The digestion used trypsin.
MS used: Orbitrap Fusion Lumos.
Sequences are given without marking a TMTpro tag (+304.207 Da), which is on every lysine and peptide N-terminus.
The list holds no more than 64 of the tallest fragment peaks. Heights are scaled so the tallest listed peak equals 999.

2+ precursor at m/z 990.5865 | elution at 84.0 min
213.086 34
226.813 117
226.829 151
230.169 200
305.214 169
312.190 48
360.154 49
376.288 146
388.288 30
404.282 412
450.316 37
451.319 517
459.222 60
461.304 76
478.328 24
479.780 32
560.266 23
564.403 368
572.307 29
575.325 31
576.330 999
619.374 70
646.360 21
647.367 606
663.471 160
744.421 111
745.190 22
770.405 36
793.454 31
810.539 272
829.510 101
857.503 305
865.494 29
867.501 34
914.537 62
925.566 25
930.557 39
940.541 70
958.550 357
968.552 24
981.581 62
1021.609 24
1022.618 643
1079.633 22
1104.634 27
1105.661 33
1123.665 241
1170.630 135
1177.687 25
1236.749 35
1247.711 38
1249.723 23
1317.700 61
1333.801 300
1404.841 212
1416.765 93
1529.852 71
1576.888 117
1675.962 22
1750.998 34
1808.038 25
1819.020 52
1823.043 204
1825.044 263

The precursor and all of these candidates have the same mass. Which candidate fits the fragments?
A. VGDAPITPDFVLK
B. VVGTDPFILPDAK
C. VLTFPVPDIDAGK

A; VGDAPITPDFVLK. b and y ions with a match: 22 for A, 4 for B and 4 for C.

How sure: 99%
Fragment ions:
- 213.09: int. PD
- 305.21: tag ion
- 312.19: int. PIT
- 360.15: int. PDF
- 376.29: a1
- 404.28: b1
- 451.32: y1
- 459.22: int. PDFV
- 461.30: b2
- 564.40: y2
- 572.31: int. PDFVL
- 576.33: b3
- 619.37: a4
- 647.37: b4
- 663.47: y3
- 744.42: b5
- 810.54: y4
- 829.51: a6
- 857.50: b6
- 925.57: y5
- 930.56: a7
- 940.54: b7-H2O
- 958.55: b7
- 981.58: precursor-H2O++
- 1022.62: y6
- 1105.66: y7-H2O
- 1123.67: y7
- 1170.63: b9
- 1236.75: y8
- 1317.70: b10
- 1333.80: y9
- 1404.84: y10
- 1416.77: b11
- 1529.85: b12
- 1576.89: y12